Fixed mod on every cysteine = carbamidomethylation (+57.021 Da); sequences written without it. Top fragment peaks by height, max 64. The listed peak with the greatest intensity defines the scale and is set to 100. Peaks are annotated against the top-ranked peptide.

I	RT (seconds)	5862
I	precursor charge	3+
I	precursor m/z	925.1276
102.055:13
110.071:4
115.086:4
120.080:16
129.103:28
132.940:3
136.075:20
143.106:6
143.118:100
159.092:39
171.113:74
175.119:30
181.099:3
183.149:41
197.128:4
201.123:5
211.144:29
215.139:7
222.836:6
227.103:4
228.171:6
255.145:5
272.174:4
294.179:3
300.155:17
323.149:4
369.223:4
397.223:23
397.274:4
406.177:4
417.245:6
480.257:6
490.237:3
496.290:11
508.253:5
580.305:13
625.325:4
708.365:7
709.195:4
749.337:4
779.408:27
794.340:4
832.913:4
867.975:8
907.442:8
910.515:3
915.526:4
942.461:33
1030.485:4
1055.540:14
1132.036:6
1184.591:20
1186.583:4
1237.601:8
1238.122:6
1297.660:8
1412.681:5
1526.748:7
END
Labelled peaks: 175.119: y1 +R | 417.245: y3 +LE | 580.305: y4 +Y | 708.365: y5 +Q | 779.408: y6 +A | 942.461: y7 +Y | 1055.540: y8 +L | 1184.591: y9 +E | 1297.660: y10 +I | 1412.681: y11 +D | 1526.748: y12 +N | 1132.036: y19++ | 171.113: b2 +AV | 300.155: b3 +E | 1030.485: y18-NH3++ | 907.442: b17-NH3++ | 143.118: a2 | 183.149: internal PL-CO | 211.144: internal PL | 227.103: internal EP | 397.223: internal PLW | 496.290: internal PLWV | 102.055: immonium E | 110.071: immonium H | 136.075: immonium Y | 159.092: immonium W
Possible peptides:
#1 AVEPLWVEGAGHNDIELYAQYLER at M+1 (probable)
Monoisotopic mass: 2771.3555 Da
Intensity explained: 75%
Organism: Homo sapiens
Precursor neutral mass: 2772.361 Da (M+1 peak)

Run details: Taxonomy: Homo sapiens. Recorded for this sample: material: colon tissue; method: LC-MS/MS, Q Exactive HF. Digested with trypsin. Fragmentation mode: HCD.